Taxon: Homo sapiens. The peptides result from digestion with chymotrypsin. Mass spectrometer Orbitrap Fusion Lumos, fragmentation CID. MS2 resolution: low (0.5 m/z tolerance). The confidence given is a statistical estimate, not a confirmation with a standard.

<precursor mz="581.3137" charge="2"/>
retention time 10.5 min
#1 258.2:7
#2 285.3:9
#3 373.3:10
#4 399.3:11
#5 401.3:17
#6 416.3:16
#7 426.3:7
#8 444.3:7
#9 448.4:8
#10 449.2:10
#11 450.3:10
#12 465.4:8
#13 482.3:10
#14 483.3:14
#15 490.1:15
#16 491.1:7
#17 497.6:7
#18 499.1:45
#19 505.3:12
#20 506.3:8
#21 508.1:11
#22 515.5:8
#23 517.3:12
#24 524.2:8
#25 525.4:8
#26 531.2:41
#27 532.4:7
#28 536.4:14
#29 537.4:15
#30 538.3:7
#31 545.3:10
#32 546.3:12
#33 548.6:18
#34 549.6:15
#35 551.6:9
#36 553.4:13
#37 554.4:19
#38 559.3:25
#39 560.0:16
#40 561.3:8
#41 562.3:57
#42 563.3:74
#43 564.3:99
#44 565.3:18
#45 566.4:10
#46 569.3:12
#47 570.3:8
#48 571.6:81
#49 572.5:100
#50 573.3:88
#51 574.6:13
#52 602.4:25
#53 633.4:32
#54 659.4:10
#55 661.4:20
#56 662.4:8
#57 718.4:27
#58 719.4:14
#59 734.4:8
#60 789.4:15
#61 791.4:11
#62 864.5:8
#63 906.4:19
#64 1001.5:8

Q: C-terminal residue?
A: Phenylalanine, i.e. F.

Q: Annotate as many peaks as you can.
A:
ion	m/z
b5-H2O	465.4
y9²⁺	482.3
b5	483.3
b10²⁺	499.1
y10²⁺	531.2
b6-H2O	536.4
b6-NH3	537.4
b6-NH3 iso1	538.3
b6	554.4
prec-H2O²⁺	572.5
y6-H2O	661.4
y7-H2O	789.4
y8	864.5

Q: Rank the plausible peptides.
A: TPVGKAEQGKF - 99%

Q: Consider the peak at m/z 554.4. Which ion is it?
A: mz=554.4; ion=b6; description=the first 6 residues (TPVGKA), charge 1+

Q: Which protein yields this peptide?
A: Puromycin-sensitive aminopeptidase-like protein (NPEPPSL1, A6NEC2), residues 270 to 280; it is shared, with other genes numbering 1.

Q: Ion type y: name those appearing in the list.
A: y8, y9 and y10.